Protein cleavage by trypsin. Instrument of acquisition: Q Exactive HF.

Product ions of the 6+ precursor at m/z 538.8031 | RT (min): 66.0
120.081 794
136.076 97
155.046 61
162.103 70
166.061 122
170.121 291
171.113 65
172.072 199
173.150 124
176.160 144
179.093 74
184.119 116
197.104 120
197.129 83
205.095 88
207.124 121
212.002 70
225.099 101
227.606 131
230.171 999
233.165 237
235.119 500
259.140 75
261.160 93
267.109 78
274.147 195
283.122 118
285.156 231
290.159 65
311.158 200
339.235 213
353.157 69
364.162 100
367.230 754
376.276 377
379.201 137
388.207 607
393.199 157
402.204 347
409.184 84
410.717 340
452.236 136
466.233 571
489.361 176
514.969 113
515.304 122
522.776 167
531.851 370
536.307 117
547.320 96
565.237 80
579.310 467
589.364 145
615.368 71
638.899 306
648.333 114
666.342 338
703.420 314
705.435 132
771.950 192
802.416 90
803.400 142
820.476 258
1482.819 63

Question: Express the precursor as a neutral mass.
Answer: From (m/z − 1.00728) × 6 we get 3226.775 Da.

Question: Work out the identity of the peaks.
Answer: 376.276: y1 +K[TMT6plex] | 489.361: y2 +L | 705.435: y4 +SE | 531.851: y5²⁺ +K[TMT6plex] | 589.364: y6²⁺ +D | 638.899: y7²⁺ +V | 703.420: y8²⁺ +E | 771.950: y9²⁺ +H | 514.969: y9³⁺ | 820.476: y10²⁺ +P | 547.320: y10³⁺ | 367.230: b1 +[TMT6plex]-H | 184.119: b1²⁺ | 579.310: b3 +PD | 290.159: b3²⁺ | 666.342: b4 +S | 803.400: b5 +H | 402.204: b5²⁺ | 466.233: b6²⁺ +Q | 311.158: b6³⁺ | 522.776: b7²⁺ +L | 648.333: b4-H2O | 393.199: b5-H2O²⁺ | 339.235: a1 | 171.113: int IG | 172.072: int GN | 197.104: int SH-CO | 207.124: int PH-CO | 225.099: int SH | 233.165: int LF-CO | 235.119: int PH | 261.160: int LF | 267.109: int HE | 285.156: int IGN | 353.157: int SHQ | 364.162: int PHE | 565.237: int PDSHQ | 120.081: imm F | 230.171: tag ion | 515.304: y9³⁺ 13C

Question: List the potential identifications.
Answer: [TMT6plex]-HPDSHQLFIGNLPHEVDK[TMT6plex]SELK[TMT6plex] 99%